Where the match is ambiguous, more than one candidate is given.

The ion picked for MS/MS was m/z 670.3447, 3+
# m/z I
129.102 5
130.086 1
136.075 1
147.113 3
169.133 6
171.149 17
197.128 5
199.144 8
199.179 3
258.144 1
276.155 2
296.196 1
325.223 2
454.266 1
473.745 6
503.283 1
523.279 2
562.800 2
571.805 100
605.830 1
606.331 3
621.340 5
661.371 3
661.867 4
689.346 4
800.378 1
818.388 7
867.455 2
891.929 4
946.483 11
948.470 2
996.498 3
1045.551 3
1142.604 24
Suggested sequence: ILDDTLKEVNSDYEAKR (60%)
Measured neutral mass: 2008.012 Da
Matched peaks:
ion	m/z
y15++	891.929
y16++ +L	948.470
b14++	818.388
b10-NH3++	562.800
b11-H2O++	605.830
a2+	199.179
immonium Y	136.075

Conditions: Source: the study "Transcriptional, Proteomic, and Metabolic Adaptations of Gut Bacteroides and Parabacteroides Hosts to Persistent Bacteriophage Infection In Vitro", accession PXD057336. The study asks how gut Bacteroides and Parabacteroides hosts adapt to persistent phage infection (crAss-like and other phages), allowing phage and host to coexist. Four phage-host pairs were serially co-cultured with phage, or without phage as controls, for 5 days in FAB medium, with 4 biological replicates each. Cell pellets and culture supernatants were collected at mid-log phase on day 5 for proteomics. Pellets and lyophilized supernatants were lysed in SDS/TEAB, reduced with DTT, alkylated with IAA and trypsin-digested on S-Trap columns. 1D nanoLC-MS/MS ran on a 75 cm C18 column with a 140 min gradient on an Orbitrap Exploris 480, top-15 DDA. Digest: trypsin. Spectra from Orbitrap Exploris 480, fragmentation method HCD.